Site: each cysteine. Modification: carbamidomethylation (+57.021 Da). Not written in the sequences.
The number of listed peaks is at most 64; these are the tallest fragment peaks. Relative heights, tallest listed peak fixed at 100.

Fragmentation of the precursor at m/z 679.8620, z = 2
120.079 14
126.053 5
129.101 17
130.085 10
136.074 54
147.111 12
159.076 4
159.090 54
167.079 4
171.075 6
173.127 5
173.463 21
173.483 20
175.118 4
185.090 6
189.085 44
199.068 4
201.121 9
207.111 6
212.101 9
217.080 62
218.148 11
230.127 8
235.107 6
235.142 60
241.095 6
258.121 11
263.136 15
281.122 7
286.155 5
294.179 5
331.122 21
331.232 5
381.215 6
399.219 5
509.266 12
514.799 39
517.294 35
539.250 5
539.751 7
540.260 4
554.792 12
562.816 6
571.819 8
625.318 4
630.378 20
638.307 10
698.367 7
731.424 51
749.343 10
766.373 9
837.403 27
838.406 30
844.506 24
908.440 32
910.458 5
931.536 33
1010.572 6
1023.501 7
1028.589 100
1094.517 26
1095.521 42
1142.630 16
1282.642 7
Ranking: {"SENPSLTIGEIAK": 0.99}
Molecular formula: C58H99N15O22; Monoisotopic mass: 1357.7089 Da; Intensity explained: 49%; Backbone bonds with an ion: 10 of 12; Observed mass: 1357.709 Da; Stretches of unproven order: S1-E2, G9-E10
Peak annotations: y1 +K = 147.111; y2 +A = 218.148; y3 +I = 331.232; y5 +GE = 517.294; y6 +I = 630.378; y7 +T = 731.424; y8 +L = 844.506; y9 +S = 931.536; y10 +P = 1028.589; y10 2+ = 514.799; y11 +N = 1142.630; y11 2+ = 571.819; b2 +SE = 217.080; b3 +N = 331.122; y1-H2O = 129.101; y1-NH3 = 130.085; y2-NH3 = 201.121; y10-H2O = 1010.572; y11-H2O 2+ = 562.816; b2-H2O = 199.068; a2 = 189.085; internal PS-H2O = 167.079; internal PS = 185.090; internal NP = 212.101; internal PSLT = 399.219
Looks chimeric with: YVWAAQEGGTFK [z=2] - b2 = 263.136; y2 = 294.179; y5 = 509.266; y6 = 638.307; y8 = 837.403; y9 = 908.440; y10 = 1094.517

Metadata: The sample was obtained from Labeo rohita. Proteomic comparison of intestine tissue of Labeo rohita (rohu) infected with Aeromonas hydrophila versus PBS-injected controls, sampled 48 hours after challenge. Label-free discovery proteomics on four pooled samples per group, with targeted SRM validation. Recorded for this sample: material: intestine tissue; treatment: vehicle (PBS injection); time: 48 hours post infection. The digesting enzyme was trypsin. Peptides were fragmented with HCD and the spectra were recorded on Orbitrap Fusion.